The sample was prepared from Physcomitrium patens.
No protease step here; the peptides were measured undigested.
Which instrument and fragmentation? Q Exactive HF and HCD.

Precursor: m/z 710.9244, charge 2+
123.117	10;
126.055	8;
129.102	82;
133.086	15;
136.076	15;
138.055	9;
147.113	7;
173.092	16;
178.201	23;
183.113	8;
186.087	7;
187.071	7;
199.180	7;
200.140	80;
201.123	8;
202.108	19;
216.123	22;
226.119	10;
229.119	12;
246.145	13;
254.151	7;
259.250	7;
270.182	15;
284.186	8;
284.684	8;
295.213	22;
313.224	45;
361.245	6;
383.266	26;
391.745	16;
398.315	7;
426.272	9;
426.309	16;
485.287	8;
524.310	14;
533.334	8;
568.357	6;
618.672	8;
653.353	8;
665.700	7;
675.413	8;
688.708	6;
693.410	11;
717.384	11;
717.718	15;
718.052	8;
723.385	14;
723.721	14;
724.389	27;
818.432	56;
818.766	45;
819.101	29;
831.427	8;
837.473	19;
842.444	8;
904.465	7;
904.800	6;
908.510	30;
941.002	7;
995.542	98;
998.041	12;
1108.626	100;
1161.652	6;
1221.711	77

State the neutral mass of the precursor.
1419.834 Da, which is the difference m/z − 1.00728 multiplied by 2.

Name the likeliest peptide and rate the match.
AKIISAIAEYTIK
Certainty: 0.99

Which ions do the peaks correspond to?
* 129.102 = y1-H2O
* 136.076 = imm Y
* 147.113 = y1
* 183.113 = b2-NH3
* 200.140 = b2
* 201.123 = internal-IS
* 295.213 = b3-H2O
* 313.224 = b3
* 361.245 = y3
* 398.315 = a4
* 426.309 = b4
* 524.310 = y4
* 653.353 = y5
* 675.413 = y12++
* 724.389 = y6
* 837.473 = y7
* 908.510 = y8
* 995.542 = y9
* 1108.626 = y10
* 1161.652 = b11
* 1221.711 = y11